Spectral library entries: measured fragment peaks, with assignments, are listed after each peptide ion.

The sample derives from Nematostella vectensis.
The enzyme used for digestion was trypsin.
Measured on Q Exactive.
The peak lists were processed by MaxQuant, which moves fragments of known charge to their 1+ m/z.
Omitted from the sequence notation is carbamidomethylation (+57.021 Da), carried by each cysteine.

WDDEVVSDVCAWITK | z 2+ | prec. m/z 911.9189
129.102 24 y1-18
130.065 35
136.076 13
147.113 14 y1
159.092 71 imm W
165.102 22
213.160 10
226.119 10
227.103 14
245.076 21
248.161 26 y2
256.145 11
263.139 38
276.134 45
284.140 13
285.087 20
302.111 13 b2
310.176 10
344.144 21 internal DEV
351.130 19
355.161 14
360.104 20 internal DDE
361.244 16 y3
375.210 23
400.115 32
403.199 15
417.140 21 b3
418.157 19 internal CAW
444.168 12
459.172 27 internal DDEV
468.187 35
472.264 11
501.163 15
522.257 25
529.157 20
531.241 11 internal CAWI
532.244 16
536.238 12
546.183 32 b4
547.323 19 y4
550.255 15
600.229 17
617.257 15 a5
631.309 25
645.251 22 b5
649.324 10
778.389 28 y6
854.402 33
877.460 22 y7
992.487 20 y8
1017.464 10
1079.519 100 y9
1178.589 95 y10
1180.556 15
1201.125 11
1237.610 70
1277.661 25 y11
1340.565 10
1366.703 10
1521.736 11 y13
1623.697 11
2272.198 18
2471.290 38
2583.372 14
ID confidence: confident, 99%

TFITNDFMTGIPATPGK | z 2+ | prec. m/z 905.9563
129.102 8 y1-18
130.087 2 y1-17
136.076 6
147.113 8 y1
155.082 1 internal PG
159.092 2
173.092 2 internal AT
175.119 3
186.124 2 y2-18
187.145 2 internal IT-28
197.130 1 internal IT-18
204.135 9 y2
211.107 1
215.139 6 internal IT
221.129 42 a2
244.165 2
246.086 1
249.123 44 b2
270.145 5 internal PAT
283.107 2
283.176 2 y3-18
301.118 6
301.187 87 y3
331.125 2 internal TND
347.139 3
362.206 5 b3
377.145 2 internal NDF
384.224 3 y4-18
402.236 13 y4
444.209 5 internal ITND
461.166 2
463.252 3 b4
473.274 1 y5
541.296 2
542.247 1
552.313 9 y6-18
570.325 100 y6
589.327 1
598.364 11
609.239 2
629.290 2
665.296 2
672.335 2
675.298 3 b6-17
683.398 2 y7
740.429 9 y8
770.420 2
821.378 2 b7-18
841.480 13 y9
880.388 3
908.452 1
917.481 2
926.474 3
972.515 12 y10
1090.609 2
1110.495 2 b10-18
1119.587 10 y11
1156.569 7
1177.661 7
1234.606 3 y12
1236.612 2
1269.660 2
1348.646 6 y13
1449.704 8 y14
ID confidence: confident, 99%

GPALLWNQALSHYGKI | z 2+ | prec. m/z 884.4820
127.087 8 a2
129.102 13
136.076 9 imm Y
155.081 13 b2
159.092 9 imm W
169.097 6 internal PA
173.128 12 internal LS-28
175.119 6
183.149 4
186.123 10 internal GK
198.124 5 a3
201.123 14 internal LS
226.119 37 b3
282.180 5 internal PAL
283.143 6
294.181 8
298.118 5
311.207 29 a4
316.128 8
317.218 10 y3
330.166 18
339.202 30 b4
407.266 7
424.292 25 a5
452.286 17 b5
455.186 4
461.235 4
480.280 16 y4
488.251 4
512.249 5
516.245 12
573.276 4
593.344 4
610.373 4 a6
611.312 6
617.341 12 y5
629.326 5
638.367 10 b6
687.396 4
704.372 20 y6
715.882 4
804.400 7
817.456 9 y7
863.444 4 b8-17
888.493 13 y8
916.473 7
999.512 8
1015.542 18
1113.554 5
1124.553 4
1130.592 35 y10
1141.584 100
1185.578 8
1254.668 12
1288.672 5 b12
1299.649 5 y11-17
1316.675 57 y11
1324.661 4
1325.677 17
1429.755 31 y12
1451.746 6 b13
1542.843 10 y13
1750.929 11
1767.952 71 precursor
ID confidence: confident, 99%